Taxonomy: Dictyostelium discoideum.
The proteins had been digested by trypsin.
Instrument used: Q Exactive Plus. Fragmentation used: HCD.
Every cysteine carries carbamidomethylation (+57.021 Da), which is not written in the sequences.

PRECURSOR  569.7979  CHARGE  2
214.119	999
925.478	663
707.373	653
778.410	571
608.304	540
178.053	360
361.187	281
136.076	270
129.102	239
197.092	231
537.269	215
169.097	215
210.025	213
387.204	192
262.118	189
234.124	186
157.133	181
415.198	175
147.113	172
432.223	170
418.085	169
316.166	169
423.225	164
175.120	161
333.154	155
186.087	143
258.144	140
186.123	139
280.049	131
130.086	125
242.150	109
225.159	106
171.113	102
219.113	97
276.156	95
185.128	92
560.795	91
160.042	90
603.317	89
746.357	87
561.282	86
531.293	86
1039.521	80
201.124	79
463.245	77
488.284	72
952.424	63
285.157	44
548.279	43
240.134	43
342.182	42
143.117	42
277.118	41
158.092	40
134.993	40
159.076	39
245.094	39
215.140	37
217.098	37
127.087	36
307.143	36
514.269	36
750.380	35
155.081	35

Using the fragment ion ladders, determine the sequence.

In neutral form, the 2+ precursor at m/z 569.7979 has a mass of 1137.581 Da.

From the C-terminus, the y series, with water plus one proton (19.018) as its origin:
y1 147.113: +128.095 = K
y2 276.156: +129.043 = E
y3 423.225: +147.069 = F
y4 537.269: +114.044 = N
y5 608.304: +71.035 = A
y6 707.373: +99.069 = V
y7 778.410: +71.037 = A
y8 925.478: +147.068 = F
y9 1039.521: +114.043 = N
Last y -> MH+ (whole peptide): 99.07 = V

b ions in order from the N-terminus, measured from a proton (1.007):
b2 214.119: +213.112 = a mass that would fit G + R, or N + V
b3 361.187: +147.068 = F
b4 432.223: +71.036 = A
b5 531.293: +99.070 = V

Peptide match VNFAVANFEK; calc. mass 1137.582 Da.

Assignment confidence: very strong
Explained peaks: y1 = 147.113, y2 = 276.156, y3 = 423.225, y4 = 537.269, y5 = 608.304, y6 = 707.373, y7 = 778.410, y8 = 925.478, y8++ = 463.245, y9 = 1039.521, b2 = 214.119, b3 = 361.187, b4 = 432.223, b5 = 531.293, y1-H2O = 129.102, y1-NH3 = 130.086, y2-H2O = 258.144, b2-NH3 = 197.092, b4-NH3 = 415.198, b5-NH3 = 514.269, a2 = 186.123, parent-H2O++ = 560.795, parent-NH3++ = 561.282, internal AV-CO = 143.117, internal AN-CO = 158.092, internal AV = 171.113, internal AN = 186.087, internal FA = 219.113, internal NF-CO = 234.124, internal AVA = 242.150, internal NF = 262.118, internal FE = 277.118, internal VAN = 285.157, internal NFA = 333.154